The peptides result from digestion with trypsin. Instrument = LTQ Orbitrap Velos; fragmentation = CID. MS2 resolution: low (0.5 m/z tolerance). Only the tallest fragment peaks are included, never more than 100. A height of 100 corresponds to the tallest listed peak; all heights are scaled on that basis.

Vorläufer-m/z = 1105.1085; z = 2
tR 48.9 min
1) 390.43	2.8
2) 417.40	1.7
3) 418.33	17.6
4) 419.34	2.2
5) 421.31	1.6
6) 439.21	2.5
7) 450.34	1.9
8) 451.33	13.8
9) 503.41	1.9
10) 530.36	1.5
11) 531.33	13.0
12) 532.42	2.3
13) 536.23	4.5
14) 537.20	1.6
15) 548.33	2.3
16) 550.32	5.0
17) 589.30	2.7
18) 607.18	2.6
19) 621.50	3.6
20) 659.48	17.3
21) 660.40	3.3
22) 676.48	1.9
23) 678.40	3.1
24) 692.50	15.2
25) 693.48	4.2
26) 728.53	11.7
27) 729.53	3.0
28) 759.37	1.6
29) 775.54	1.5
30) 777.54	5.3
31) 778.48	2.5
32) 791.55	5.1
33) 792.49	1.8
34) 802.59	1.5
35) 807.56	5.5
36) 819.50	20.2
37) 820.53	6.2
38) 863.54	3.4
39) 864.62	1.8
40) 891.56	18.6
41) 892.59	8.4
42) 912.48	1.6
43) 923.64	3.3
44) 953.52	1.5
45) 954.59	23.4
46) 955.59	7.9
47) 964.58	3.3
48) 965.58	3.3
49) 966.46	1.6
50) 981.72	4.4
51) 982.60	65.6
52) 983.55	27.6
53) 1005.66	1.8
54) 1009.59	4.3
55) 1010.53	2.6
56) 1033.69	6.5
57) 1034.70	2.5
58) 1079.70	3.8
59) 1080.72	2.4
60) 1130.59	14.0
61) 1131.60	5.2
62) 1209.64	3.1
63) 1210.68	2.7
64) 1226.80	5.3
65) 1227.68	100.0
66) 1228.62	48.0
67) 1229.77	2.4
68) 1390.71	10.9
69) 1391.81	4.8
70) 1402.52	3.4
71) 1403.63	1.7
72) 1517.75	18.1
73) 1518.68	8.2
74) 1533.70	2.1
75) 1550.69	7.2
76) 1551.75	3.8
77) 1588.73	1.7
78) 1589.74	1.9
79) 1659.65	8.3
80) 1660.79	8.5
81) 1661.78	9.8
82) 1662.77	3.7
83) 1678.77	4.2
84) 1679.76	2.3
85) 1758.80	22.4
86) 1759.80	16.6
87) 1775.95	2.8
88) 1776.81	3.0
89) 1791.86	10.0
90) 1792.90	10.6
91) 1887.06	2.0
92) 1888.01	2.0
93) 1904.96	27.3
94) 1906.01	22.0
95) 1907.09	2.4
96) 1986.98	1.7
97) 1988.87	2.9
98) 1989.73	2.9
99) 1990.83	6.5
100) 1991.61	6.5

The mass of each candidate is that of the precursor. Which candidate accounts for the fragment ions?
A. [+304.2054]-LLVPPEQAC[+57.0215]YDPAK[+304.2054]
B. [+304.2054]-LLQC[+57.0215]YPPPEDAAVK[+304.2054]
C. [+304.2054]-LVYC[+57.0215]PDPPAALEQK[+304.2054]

Result: B, [+304.2054]-LLQC[+57.0215]YPPPEDAAVK[+304.2054].

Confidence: secure, 99%
Marked peaks: a1 390.43, b1 418.33, b1 13C 419.34, y1 451.33, a2 503.41, b2 531.33, y2 550.32, y3 621.50, b3 659.48, b3 13C 660.40, y4 692.50, y4 13C 693.48, a4 791.55, y5 807.56, b4 819.50, b4 13C 820.53, a5 954.59, b5-H2O 964.58, b5 982.60, b5 13C 983.55, y7 1033.69, y7 13C 1034.70, b6 1079.70, b6 13C 1080.72, y8 1130.59, y8 13C 1131.60, y9-H2O 1209.64, y9 1227.68, y9 13C 1228.62, y10 1390.71, y10 13C 1391.81, b10 1517.75, b10 13C 1518.68, y11-NH3 1533.70, y11 1550.69, y11 13C 1551.75, b11 1588.73, b11 13C 1589.74, y12-NH3 1661.78, y12-NH3 13C 1662.77, y12 1678.77, y12 13C 1679.76, b13 1758.80, b13 13C 1759.80, y13 1791.86, y13 13C 1792.90